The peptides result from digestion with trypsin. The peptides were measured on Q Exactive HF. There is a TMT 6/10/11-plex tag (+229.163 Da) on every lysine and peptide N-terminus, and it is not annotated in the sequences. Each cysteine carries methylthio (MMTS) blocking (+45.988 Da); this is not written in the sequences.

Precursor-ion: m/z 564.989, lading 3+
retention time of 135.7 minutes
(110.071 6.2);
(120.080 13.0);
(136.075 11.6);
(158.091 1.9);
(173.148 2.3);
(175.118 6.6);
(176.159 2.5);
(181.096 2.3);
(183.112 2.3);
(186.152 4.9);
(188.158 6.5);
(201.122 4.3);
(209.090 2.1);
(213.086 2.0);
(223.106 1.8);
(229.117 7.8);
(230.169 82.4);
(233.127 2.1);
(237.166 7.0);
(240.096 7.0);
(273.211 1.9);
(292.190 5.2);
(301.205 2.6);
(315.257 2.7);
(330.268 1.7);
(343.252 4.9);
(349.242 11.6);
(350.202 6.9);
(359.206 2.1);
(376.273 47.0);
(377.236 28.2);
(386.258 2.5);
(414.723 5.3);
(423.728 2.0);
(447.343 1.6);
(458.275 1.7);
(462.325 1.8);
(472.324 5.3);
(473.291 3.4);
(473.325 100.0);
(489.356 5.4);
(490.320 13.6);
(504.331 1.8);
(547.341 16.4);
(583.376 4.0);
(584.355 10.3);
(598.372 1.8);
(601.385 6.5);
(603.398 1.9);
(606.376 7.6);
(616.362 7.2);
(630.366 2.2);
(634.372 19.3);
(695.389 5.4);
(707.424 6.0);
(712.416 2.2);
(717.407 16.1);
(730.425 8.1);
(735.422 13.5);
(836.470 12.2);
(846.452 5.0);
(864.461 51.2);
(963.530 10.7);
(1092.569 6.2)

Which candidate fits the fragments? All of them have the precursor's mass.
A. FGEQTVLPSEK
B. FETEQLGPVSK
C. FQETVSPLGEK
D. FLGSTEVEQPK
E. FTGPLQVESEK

FLGSTEVEQPK, labeled D. Matching the b and y ions to the spectrum gives 3 for A, 2 for B, 2 for C, 13 for D and 2 for E.

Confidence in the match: almost certain
Labelled peaks:
* 120.080 = immonium F
* 201.122 = int(EV-CO)
* 229.117 = int(EV)
* 230.169 = cleaved tag
* 237.166 = y2++
* 349.242 = a1
* 376.273 = y1
* 377.236 = b1
* 462.325 = a2
* 473.325 = y2
* 490.320 = b2
* 547.341 = b3
* 583.376 = y3-H2O
* 584.355 = y3-NH3
* 601.385 = y3
* 606.376 = a4
* 616.362 = b4-H2O
* 634.372 = b4
* 707.424 = a5
* 712.416 = y4-H2O
* 717.407 = b5-H2O
* 730.425 = y4
* 735.422 = b5
* 836.470 = a6
* 846.452 = b6-H2O
* 864.461 = b6
* 963.530 = b7
* 1092.569 = b8